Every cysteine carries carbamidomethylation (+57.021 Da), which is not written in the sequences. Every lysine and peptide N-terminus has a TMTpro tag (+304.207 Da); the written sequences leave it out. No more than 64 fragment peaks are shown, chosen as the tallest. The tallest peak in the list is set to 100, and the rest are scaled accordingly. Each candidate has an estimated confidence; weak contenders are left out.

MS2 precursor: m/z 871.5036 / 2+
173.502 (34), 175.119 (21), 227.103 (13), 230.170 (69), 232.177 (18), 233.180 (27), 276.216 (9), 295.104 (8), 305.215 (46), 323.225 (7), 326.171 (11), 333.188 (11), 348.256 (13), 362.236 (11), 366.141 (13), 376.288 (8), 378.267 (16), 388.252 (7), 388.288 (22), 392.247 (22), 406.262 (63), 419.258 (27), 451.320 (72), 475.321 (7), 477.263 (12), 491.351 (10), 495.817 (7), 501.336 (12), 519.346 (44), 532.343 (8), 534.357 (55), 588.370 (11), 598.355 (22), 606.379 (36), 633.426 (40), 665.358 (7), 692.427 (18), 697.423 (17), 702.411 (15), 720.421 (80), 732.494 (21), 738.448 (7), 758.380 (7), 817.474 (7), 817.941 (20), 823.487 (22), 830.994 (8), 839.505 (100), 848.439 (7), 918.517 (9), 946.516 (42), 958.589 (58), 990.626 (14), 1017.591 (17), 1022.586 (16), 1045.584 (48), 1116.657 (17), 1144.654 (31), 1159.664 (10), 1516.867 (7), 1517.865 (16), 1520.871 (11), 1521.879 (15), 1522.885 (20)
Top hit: TISNPEVVM[+15.9949]K (99%)
PTMs: oxidation on M9 | Share of listed intensity explained: 64% | Cleavages seen: 9 of 9 | Residues whose order the peaks leave open: none
Peak annotations:
173.502 34 ?
175.119 21 ?
227.103 13 ?
230.170 69 ?
232.177 18 ?
233.180 27 ?
276.216 9 ?
295.104 8 ?
305.215 46 cleaved tag
323.225 7 ?
326.171 11 int PEV
333.188 11 ?
348.256 13 ?
362.236 11 ?
366.141 13 ?
376.288 8 ?
378.267 16 a1
388.252 7 ?
388.288 22 ?
392.247 22 ?
406.262 63 b1
419.258 27 ?
451.320 72 y1
475.321 7 ?
477.263 12 ?
491.351 10 a2
495.817 7 ?
501.336 12 b2-H2O
519.346 44 b2
532.343 8 ?
534.357 55 y2-CH4SO
588.370 11 b3-H2O
598.355 22 y2
606.379 36 b3
633.426 40 y3-CH4SO
665.358 7 ?
692.427 18 a4
697.423 17 y3
702.411 15 b4-H2O
720.421 80 b4
732.494 21 y4-CH4SO
738.448 7 ?
758.380 7 ?
817.474 7 b5
817.941 20 ?
823.487 22 ?
830.994 8 ?
839.505 100 parent-CH4SO^2
848.439 7 ?
918.517 9 a6
946.516 42 b6
958.589 58 y6-CH4SO
990.626 14 ?
1017.591 17 a7
1022.586 16 y6
1045.584 48 b7
1116.657 17 a8
1144.654 31 b8
1159.664 10 y8-CH4SO
1516.867 7 ?
1517.865 16 ?
1520.871 11 ?
1521.879 15 ?
1522.885 20 ?

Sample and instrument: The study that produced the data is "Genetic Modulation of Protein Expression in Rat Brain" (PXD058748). The sample was prepared from Rattus norvegicus. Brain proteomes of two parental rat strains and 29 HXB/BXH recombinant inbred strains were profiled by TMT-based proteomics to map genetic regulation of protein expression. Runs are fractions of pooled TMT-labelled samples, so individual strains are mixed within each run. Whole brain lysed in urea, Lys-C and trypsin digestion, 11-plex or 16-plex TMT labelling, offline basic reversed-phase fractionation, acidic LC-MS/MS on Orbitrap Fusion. Enzyme used for proteolysis: trypsin. Setup: Orbitrap Fusion, HCD.